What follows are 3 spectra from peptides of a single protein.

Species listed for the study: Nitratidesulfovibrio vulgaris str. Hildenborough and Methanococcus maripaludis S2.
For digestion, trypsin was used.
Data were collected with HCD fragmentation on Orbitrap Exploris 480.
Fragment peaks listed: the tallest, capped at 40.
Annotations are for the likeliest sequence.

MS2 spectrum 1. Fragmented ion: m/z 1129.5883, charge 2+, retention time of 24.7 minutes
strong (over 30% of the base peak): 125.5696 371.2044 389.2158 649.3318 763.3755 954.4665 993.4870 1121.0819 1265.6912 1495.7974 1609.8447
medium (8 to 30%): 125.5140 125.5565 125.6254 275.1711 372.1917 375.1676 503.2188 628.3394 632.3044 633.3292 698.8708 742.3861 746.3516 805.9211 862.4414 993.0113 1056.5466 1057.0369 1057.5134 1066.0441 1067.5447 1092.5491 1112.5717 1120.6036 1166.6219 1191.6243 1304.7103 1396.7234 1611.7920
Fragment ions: 275.1711 y2 | 389.2158 y3 | 649.3318 y5 | 763.3755 y6 | 862.4414 y7 | 993.4870 y8 | 1092.5491 y9 | 1191.6243 y10 | 1304.7103 y11 | 371.2044 b3 | 628.3394 b5 | 742.3861 b6 | 954.4665 b8 | 1067.5447 b9 | 1166.6219 b10 | 1265.6912 b11 | 1396.7234 b12 | 698.8708 b12++ | 1495.7974 b13 | 1609.8447 b14 | 1056.5466 b18++ | 372.1917 y3-NH3 | 632.3044 y5-NH3 | 746.3516 y6-NH3 | 993.0113 y17-H2O++ | 1121.0819 parent-NH3++ | 375.1676 int NPY
Leading candidate: RVDKENPDIVVMVNPYNQK - 0.99

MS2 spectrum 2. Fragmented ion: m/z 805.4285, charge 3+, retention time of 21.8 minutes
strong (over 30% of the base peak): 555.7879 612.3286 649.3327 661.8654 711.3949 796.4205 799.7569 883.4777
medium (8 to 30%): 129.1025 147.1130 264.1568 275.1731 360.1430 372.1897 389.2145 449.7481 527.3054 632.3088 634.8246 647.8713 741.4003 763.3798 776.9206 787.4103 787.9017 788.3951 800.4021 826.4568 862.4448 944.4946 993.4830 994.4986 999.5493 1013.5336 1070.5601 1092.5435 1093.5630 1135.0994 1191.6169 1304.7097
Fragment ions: 147.1130 y1 | 275.1731 y2 | 389.2145 y3 | 649.3327 y5 | 763.3798 y6 | 862.4448 y7 | 993.4830 y8 | 1092.5435 y9 | 1191.6169 y10 | 1304.7097 y11 | 944.4946 y16++ | 527.3054 b4 | 264.1568 b4++ | 449.7481 b7++ | 555.7879 b9++ | 612.3286 b10++ | 661.8654 b11++ | 711.3949 b12++ | 776.9206 b13++ | 826.4568 b14++ | 883.4777 b15++ | 1013.5336 b17++ | 1070.5601 b18++ | 129.1025 y1-H2O | 372.1897 y3-NH3 | 632.3088 y5-NH3 | 799.7569 parent-NH3+++
Leading candidate: RRVDKENPDIVVMVNPYNQK - 0.99

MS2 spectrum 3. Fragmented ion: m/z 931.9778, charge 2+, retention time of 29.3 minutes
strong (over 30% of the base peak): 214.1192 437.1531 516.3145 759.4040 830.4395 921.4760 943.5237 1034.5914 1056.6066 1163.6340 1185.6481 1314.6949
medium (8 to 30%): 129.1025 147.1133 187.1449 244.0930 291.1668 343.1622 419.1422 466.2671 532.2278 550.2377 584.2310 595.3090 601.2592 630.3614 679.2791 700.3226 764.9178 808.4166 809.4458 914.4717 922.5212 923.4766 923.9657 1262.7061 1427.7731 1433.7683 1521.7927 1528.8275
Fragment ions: 147.1133 y1 | 466.2671 y4 | 595.3090 y5 | 808.4166 y7 | 1034.5914 y9 | 1163.6340 y10 | 1262.7061 y11 | 1433.7683 y13 | 214.1192 b2 | 343.1622 b3 | 601.2592 b6 | 700.3226 b7 | 129.1025 y1-H2O | 584.2310 b6-NH3
Leading candidate: VNESGNVEIINVEYGVK - 0.99

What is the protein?
tRNA pseudouridine synthase Pus10 (pus10, Q6M124, Methanococcus maripaludis).

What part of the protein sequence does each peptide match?
RRVDKENPDIVVMVNPYNQK (196-215), RVDKENPDIVVMVNPYNQK (197-215), VNESGNVEIINVEYGVK (324-340).

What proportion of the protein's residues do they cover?
37 of 470 amino acid residues (8%).